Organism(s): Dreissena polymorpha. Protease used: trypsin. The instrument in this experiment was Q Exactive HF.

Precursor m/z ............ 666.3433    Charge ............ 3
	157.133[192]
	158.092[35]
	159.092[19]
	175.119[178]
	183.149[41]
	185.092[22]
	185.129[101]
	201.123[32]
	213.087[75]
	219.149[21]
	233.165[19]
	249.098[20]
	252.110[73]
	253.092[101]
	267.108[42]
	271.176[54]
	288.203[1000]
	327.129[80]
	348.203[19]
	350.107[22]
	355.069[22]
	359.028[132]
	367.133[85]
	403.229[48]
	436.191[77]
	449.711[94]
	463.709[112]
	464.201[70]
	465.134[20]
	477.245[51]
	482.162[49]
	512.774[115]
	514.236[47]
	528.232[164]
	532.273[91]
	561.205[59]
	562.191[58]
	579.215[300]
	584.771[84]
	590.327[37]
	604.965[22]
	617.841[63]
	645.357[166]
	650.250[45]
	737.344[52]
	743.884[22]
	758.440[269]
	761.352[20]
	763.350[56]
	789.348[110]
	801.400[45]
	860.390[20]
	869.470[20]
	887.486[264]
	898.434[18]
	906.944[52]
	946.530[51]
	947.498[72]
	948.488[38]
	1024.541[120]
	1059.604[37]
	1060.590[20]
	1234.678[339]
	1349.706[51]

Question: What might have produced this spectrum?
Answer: IAPDNHDPLHELLEDLR - 99%

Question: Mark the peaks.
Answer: 175.12: y1, 288.20: y2, 403.23: y3, 532.27: y4, 645.36: y5, 758.44: y6, 887.49: y7, 1024.54: y8, 512.77: y8²⁺, 1234.68: y10, 617.84: y10²⁺, 1349.71: y11, 743.88: y12²⁺, 906.94: y15²⁺, 604.97: y15³⁺, 185.13: b2, 860.39: b8, 158.09: y1-NH3, 271.18: y2-NH3, 869.47: y7-H2O, 898.43: y15-NH3²⁺, 157.13: a2, 185.09: PD-CO internal, 213.09: PD internal, 249.10: HE-H2O internal, 252.11: NH internal, 253.09: HD internal, 267.11: HE internal, 327.13: PDN internal, 348.20: PLH internal, 367.13: DNH internal, 477.25: PLHE internal, 482.16: DNHD internal, 579.22: PDNHD internal, 590.33: PLHEL internal